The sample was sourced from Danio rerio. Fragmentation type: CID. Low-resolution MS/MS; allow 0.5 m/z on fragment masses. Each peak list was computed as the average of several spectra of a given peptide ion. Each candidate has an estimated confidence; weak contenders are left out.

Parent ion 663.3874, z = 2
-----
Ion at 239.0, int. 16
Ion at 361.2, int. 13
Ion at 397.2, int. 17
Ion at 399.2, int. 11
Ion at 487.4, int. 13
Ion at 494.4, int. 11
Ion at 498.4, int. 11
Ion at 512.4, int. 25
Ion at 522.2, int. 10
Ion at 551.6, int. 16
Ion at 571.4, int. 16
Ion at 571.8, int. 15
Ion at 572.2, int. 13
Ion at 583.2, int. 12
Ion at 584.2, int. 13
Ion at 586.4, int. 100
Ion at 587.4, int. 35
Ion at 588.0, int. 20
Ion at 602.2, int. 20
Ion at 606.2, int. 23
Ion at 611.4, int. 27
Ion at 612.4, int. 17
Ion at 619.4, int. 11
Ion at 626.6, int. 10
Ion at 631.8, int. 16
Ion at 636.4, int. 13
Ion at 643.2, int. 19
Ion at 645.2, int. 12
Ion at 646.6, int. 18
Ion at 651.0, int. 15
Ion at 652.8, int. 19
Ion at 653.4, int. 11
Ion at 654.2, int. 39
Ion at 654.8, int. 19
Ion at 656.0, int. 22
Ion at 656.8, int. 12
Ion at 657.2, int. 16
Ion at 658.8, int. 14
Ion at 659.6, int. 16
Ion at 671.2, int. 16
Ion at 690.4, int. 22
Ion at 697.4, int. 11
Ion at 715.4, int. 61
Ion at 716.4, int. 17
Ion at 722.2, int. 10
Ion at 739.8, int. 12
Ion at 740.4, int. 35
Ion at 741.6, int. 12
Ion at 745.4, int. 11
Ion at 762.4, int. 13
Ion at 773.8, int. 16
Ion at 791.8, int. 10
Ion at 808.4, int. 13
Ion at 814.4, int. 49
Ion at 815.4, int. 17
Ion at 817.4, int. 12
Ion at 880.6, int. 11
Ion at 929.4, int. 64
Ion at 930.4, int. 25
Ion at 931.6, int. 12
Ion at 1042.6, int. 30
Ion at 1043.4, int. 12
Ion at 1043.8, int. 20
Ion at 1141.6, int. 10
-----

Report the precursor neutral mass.
Multiplying (m/z − 1.00728) by 2 gives a neutral mass of 1324.760 Da.

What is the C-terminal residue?
K, that is, lysine.

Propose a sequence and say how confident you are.
IAVLDVEPQTLK
Certainty: 0.99

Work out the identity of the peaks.
y3 at 361.2; b4 at 397.2; b5 at 512.4; y10++ at 571.4; y5 at 586.4; y5 isotope at 587.4; b6 at 611.4; precursor-H2O++ at 654.2; y6-H2O at 697.4; y6 at 715.4; y6 isotope at 716.4; b7 at 740.4; b7 isotope at 741.6; y7 at 814.4; y7 isotope at 815.4; y8 at 929.4; y8 isotope at 930.4; y9 at 1042.6; y9 isotope at 1043.4; y10 at 1141.6

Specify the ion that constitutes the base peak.
m/z 586.4 is labelled y5, which refers to the last 5 residues (PQTLK), charge 1+.

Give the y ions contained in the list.
y3, y5, y6, y7, y8, y9 and y10.

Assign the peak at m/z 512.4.
The identity of the m/z 512.4 peak is b5: the first 5 residues (IAVLD), charge 1+.

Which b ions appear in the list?
b4, b5, b6 and b7.